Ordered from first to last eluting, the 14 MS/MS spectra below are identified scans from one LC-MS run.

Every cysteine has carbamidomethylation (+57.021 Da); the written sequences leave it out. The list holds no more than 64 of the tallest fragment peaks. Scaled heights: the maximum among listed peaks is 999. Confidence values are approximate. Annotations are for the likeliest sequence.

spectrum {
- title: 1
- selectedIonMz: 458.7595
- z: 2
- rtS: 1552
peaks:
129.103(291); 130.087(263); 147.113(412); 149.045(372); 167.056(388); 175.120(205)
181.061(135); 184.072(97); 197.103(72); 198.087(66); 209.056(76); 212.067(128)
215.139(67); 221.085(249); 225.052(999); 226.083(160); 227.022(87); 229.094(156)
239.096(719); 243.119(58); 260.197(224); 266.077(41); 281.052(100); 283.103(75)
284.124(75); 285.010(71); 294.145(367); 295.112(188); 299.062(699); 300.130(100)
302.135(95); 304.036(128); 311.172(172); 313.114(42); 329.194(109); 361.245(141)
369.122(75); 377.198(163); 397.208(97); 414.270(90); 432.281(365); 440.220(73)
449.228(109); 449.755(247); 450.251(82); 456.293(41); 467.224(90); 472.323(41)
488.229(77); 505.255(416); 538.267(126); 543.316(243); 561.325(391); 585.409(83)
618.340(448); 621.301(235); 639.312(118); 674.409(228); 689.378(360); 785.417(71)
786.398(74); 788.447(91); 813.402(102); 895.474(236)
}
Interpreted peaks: 147.113: y1+, 260.197: y2+, 361.245: y3+, 432.281: y4+, 561.325: y5+, 674.409: y6+, 788.447: y7+, 129.103: y1-H2O+, 130.087: y1-NH3+, 414.270: y4-H2O+, 543.316: y5-H2O+, 329.194: y6-NH3++, 226.083: b2-NH3+, 467.224: b4-H2O+, 538.267: b5-H2O+, 639.312: b6-H2O+, 449.755: precursor-H2O++, 450.251: precursor-NH3++, 284.124: EAT-H2O internal, 302.135: EAT internal
Candidates, best first:
1. QNIEATIK | 0.99
Formula: C39H69N11O14
Explained intensity: 31%
Backbone bonds with an ion: 7 of 7
Organism: Brucella abortus
Probably mixed in: NNALQAMR (2+, m/z 459.24): 175.120: y1+, 229.094: b2+, 300.130: b3+, 377.198: y3+, 505.255: y4+, 618.340: y5+, 689.378: y6+

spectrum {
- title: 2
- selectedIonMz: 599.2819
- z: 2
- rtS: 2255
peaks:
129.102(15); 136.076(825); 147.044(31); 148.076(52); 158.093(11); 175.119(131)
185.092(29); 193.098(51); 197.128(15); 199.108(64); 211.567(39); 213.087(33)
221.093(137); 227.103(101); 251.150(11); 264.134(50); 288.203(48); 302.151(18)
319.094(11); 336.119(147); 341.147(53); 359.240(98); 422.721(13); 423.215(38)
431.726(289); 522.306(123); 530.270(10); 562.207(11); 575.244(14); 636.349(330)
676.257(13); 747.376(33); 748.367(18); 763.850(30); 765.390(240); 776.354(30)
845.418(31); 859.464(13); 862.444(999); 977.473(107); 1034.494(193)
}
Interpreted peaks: 175.119: y1+, 288.203: y2+, 359.240: y3+, 522.306: y4+, 636.349: y5+, 765.390: y6+, 862.444: y7+, 431.726: y7++, 977.473: y8+, 1034.494: y9+, 221.093: b2+, 336.119: b3+, 676.257: b6+, 158.093: y1-NH3+, 747.376: y6-H2O+, 748.367: y6-NH3+, 845.418: y7-NH3+, 422.721: y7-H2O++, 423.215: y7-NH3++, 193.098: a2+, 185.092: DP-CO internal, 199.108: PE-CO internal, 213.087: DP internal, 227.103: PE internal, 341.147: PEN internal, 575.244: PENYA internal, 136.076: immonium Y
Candidates, best first:
1. YGDPENYALR | 0.99
Formula: C53H76N14O18
Explained intensity: 93%
Backbone bonds with an ion: 9 of 9
Organism: Brucella abortus

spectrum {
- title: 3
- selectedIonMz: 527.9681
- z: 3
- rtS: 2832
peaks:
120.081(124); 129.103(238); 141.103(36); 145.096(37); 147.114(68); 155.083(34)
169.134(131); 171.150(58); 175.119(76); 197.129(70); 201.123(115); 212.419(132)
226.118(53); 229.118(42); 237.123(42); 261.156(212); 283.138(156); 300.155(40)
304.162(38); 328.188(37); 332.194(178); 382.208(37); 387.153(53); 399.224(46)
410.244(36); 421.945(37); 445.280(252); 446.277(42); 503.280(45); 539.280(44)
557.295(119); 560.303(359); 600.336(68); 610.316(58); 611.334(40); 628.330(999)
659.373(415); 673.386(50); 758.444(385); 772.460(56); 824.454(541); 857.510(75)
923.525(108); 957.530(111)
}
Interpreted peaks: 147.114: y1+, 261.156: y2+, 332.194: y3+, 445.280: y4+, 560.303: y5+, 659.373: y6+, 758.444: y7+, 857.510: y8+, 557.295: b5+, 628.330: b6+, 824.454: b8+, 923.525: b9+, 129.103: y1-H2O+, 410.244: b4-H2O+, 539.280: b5-H2O+, 610.316: b6-H2O+, 503.280: b10-NH3++, 600.336: a6+, 169.134: PV-CO internal, 197.129: PV internal, 201.123: LD-CO internal, 229.118: LD internal, 300.155: LDA internal, 328.188: VDL internal, 387.153: DAEA internal, 399.224: VDLA internal
Candidates, best first:
1. KLDAEAPVVVDLANK | 0.99
Formula: C70H120N18O23
Explained intensity: 80%
Backbone bonds with an ion: 10 of 14
Organism: Brucella abortus

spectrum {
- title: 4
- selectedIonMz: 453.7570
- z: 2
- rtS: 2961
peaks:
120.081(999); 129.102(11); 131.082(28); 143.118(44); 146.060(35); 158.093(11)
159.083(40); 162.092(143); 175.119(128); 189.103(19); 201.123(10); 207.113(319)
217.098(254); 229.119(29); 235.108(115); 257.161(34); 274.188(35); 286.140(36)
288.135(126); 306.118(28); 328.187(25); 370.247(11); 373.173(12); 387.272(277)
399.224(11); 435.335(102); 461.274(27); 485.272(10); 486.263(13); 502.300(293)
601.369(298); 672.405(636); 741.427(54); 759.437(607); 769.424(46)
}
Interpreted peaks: 175.119: y1+, 274.188: y2+, 387.272: y3+, 502.300: y4+, 601.369: y5+, 672.405: y6+, 759.437: y7+, 235.108: b2+, 158.093: y1-NH3+, 257.161: y2-NH3+, 370.247: y3-NH3+, 485.272: y4-NH3+, 741.427: y7-H2O+, 217.098: b2-H2O+, 288.135: b3-H2O+, 207.113: a2+, 201.123: DL-CO internal, 229.119: DL internal, 286.140: AVD internal, 328.187: VDL internal, 373.173: SAVD internal, 399.224: AVDL internal, 120.081: immonium F
Candidates, best first:
1. FSAVDLVR | 0.99
Formula: C41H67N11O12
Explained intensity: 89%
Backbone bonds with an ion: 7 of 7
Organism: Brucella abortus

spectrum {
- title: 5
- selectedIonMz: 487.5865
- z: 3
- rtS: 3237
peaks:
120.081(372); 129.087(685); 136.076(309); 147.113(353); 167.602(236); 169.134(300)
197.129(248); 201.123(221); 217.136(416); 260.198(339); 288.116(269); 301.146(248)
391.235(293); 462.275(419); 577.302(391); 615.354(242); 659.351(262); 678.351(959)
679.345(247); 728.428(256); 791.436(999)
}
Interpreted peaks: 147.113: y1+, 260.198: y2+, 391.235: y3+, 462.275: y4+, 577.302: y5+, 678.351: y6+, 791.436: y7+
Candidates, best first:
1. GAGNEIQLTDAMLK | 0.99
Formula: C61H105N17O22S
Explained intensity: 47%
Backbone bonds with an ion: 7 of 13
Organism: Brucella abortus

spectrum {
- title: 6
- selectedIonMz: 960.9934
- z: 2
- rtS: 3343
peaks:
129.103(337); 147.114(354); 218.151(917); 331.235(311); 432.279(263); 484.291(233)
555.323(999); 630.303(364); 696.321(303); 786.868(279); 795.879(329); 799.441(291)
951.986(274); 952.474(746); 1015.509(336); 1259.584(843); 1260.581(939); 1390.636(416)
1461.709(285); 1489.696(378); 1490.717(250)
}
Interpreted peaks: 147.114: y1+, 218.151: y2+, 331.235: y3+, 432.279: y4+, 484.291: b4+, 555.323: b5+, 799.441: b7+, 1015.509: b9+, 1259.584: b11+, 630.303: b11++, 1390.636: b12+, 1489.696: b13+, 795.879: b14++, 129.103: y1-H2O+, 786.868: b14-H2O++, 1461.709: a13+, 951.986: precursor-H2O++, 952.474: precursor-NH3++, 1260.581: b11+ isotope
Candidates, best first:
1. RVEVAPFTDEDMVTLAK | 0.99
Formula: C84H137N21O28S
Explained intensity: 94%
Backbone bonds with an ion: 10 of 16
Organism: Brucella abortus

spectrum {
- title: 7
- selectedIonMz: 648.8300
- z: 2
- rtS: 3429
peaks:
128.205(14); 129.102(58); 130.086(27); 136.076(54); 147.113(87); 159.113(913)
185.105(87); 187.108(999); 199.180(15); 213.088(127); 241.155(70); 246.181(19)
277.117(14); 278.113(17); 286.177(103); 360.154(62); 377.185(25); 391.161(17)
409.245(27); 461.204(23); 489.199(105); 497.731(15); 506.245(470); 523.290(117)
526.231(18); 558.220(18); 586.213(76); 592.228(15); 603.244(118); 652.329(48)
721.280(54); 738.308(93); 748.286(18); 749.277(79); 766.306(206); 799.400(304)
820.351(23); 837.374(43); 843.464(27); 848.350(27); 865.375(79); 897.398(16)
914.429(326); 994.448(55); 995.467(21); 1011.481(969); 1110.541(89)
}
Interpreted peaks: 147.113: y1+, 246.181: y2+, 409.245: y3+, 523.290: y4+, 652.329: y5+, 799.400: y6+, 914.429: y7+, 1011.481: y8+, 506.245: y8++, 1110.541: y9+, 187.108: b2+, 286.177: b3+, 129.102: y1-H2O+, 130.086: y1-NH3+, 897.398: y7-NH3+, 994.448: y8-NH3+, 497.731: y8-NH3++, 159.113: a2+, 213.088: PD internal, 277.117: FE internal, 278.113: NY internal, 360.154: PDF internal, 377.185: NYV internal, 391.161: FEN internal, 489.199: PDFE internal, 603.244: PDFEN internal, 766.306: PDFENY internal, 136.076: immonium Y
Candidates, best first:
1. SVVPDFENYVK | 0.99
Formula: C60H89N13O19
Explained intensity: 87%
Backbone bonds with an ion: 9 of 10
Organism: Brucella abortus

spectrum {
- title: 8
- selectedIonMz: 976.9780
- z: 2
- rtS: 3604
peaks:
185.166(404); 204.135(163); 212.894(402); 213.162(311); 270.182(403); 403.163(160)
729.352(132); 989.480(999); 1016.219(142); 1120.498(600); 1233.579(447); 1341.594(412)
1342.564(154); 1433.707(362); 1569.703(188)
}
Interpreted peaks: 729.352: y8+, 989.480: y10+, 1120.498: y11+, 1233.579: y12+, 1433.707: y14+, 403.163: b4-H2O+
Candidates, best first:
1. FDGTVTVLMPYANGPDGAK | 0.90
Formula: C87H133N21O28S
Explained intensity: 51%
Backbone bonds with an ion: 5 of 18
Organism: Brucella abortus

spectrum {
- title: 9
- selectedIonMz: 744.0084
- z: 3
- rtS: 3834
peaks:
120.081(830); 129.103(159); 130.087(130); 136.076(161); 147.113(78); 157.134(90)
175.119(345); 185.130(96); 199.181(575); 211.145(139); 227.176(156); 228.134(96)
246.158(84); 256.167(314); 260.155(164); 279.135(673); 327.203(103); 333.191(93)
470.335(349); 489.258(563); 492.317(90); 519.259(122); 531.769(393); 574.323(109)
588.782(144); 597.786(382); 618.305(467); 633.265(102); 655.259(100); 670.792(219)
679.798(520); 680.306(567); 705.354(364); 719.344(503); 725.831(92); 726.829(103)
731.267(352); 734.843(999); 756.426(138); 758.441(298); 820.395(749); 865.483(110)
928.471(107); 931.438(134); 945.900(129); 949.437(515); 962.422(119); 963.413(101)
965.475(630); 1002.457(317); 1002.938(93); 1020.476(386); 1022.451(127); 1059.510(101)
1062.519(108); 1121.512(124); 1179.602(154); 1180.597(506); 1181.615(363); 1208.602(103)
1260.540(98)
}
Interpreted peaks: 175.119: y1+, 246.158: y2+, 489.258: y4+, 618.305: y5+, 719.344: y6+, 820.395: y7+, 949.437: y8+, 1020.476: y9+, 1121.512: y10+, 256.167: b3+, 327.203: b4+, 962.422: b10+, 1002.457: y9-H2O+, 726.829: y13-H2O++, 120.081: immonium F
Candidates, best first:
1. AAIADGNFSDFTAETTEGWAR | 0.99
Formula: C97H140N26O35
Explained intensity: 34%
Backbone bonds with an ion: 12 of 20
Organism: Brucella abortus

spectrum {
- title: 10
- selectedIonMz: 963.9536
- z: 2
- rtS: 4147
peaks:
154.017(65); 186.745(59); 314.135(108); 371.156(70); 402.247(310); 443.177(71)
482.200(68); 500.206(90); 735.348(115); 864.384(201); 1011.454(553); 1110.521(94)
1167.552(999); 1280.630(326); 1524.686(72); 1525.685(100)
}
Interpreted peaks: 402.247: y4+, 735.348: y7+, 864.384: y8+, 1011.454: y9+, 1110.521: y10+, 1167.552: y11+, 1280.630: y12+, 1524.686: y14+, 500.206: b5-H2O+, 314.135: PTD internal, 371.156: GPTD internal, 443.177: PTDE internal, 1525.685: y14+ isotope
Candidates, best first:
1. FGPTDEIGVFEMSDGGLR | 0.90
Formula: C84H127N21O29S
Explained intensity: 94%
Backbone bonds with an ion: 8 of 17
Organism: Brucella abortus

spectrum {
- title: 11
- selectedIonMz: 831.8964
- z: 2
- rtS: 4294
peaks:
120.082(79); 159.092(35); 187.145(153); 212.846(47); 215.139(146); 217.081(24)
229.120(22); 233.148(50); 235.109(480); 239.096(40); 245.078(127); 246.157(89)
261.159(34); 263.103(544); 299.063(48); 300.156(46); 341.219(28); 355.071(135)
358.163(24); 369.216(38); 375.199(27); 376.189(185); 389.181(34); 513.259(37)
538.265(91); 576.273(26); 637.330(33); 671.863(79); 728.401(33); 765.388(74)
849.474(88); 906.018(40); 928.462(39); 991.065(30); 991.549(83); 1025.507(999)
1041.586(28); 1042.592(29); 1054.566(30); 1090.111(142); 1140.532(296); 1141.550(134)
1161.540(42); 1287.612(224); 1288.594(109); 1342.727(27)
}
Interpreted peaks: 246.157: y2+, 375.199: y3+, 538.265: y4+, 637.330: y5+, 765.388: y6+, 928.462: y7+, 1025.507: y8+, 513.259: y8++, 1140.532: y9+, 1287.612: y10+, 263.103: b2+, 376.189: b3+, 1288.594: b10+, 235.109: a2+, 261.159: FL internal, 389.181: PYQ internal, 120.082: immonium F
Candidates, best first:
1. DFLFDPYQVYEAR | 0.99
Formula: C79H107N17O23
Explained intensity: 66%
Backbone bonds with an ion: 10 of 12
Organism: Brucella abortus

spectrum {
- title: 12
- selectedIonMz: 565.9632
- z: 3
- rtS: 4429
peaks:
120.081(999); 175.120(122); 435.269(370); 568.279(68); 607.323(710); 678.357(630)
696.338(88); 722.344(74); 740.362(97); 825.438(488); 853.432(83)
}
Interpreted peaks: 175.120: y1+, 435.269: y3+, 607.323: y5+, 678.357: y6+, 825.438: y7+, 568.279: b7-H2O+, 740.362: b9-H2O+, 853.432: b10-H2O+, 120.081: immonium F
Candidates, best first:
1. AGTGGLEATLFAGDLFR | 0.90
Formula: C76H118N20O24
Explained intensity: 96%
Backbone bonds with an ion: 5 of 16
Organism: Brucella abortus

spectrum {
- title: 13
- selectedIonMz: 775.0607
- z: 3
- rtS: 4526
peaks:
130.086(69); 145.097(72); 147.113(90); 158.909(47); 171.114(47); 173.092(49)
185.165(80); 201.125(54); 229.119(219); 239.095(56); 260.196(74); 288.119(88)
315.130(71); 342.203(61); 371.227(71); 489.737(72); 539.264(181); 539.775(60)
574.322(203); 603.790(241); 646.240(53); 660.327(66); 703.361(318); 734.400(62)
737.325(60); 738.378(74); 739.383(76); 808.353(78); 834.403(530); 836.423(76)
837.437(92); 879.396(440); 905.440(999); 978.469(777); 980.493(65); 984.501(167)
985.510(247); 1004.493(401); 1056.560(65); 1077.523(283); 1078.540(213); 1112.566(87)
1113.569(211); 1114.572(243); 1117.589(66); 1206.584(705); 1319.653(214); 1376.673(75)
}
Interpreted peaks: 147.113: y1+, 260.196: y2+, 574.322: y5+, 703.361: y6+, 834.403: y7+, 905.440: y8+, 1004.493: y9+, 1117.589: y10+, 737.325: b6+, 808.353: b7+, 879.396: b8+, 978.469: b9+, 489.737: b9++, 1077.523: b10+, 539.264: b10++, 1206.584: b11+, 603.790: b11++, 1319.653: b12+, 660.327: b12++, 130.086: y1-NH3+, 371.227: y3-H2O+, 171.114: AV internal, 201.125: VE-CO internal, 229.119: VE internal, 315.130: ENA internal, 342.203: VEL internal
Candidates, best first:
1. DENQLHAAVVELVAMENAEIK | 0.99
Formula: C99H163N27O35S
Explained intensity: 74%
Backbone bonds with an ion: 13 of 20
Organism: Brucella abortus

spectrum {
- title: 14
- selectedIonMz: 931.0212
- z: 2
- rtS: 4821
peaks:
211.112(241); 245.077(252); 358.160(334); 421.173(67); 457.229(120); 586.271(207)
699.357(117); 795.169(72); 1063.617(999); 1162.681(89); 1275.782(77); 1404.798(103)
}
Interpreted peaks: 1063.617: y9+, 1162.681: y10+, 1275.782: y11+, 1404.798: y12+, 245.077: b2+, 358.160: b3+, 457.229: b4+, 586.271: b5+, 699.357: b6+
Candidates, best first:
1. DELVELVPVIIDELHK | 0.90
Formula: C85H141N19O27
Explained intensity: 86%
Backbone bonds with an ion: 6 of 15
Organism: Brucella abortus

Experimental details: Source species: Brucella abortus. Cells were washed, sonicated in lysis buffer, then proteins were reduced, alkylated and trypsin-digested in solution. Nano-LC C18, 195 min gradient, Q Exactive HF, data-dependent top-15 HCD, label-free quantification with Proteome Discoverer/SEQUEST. Sample conditions: strain: 104-M; material: cells. Proteolysis was carried out with trypsin.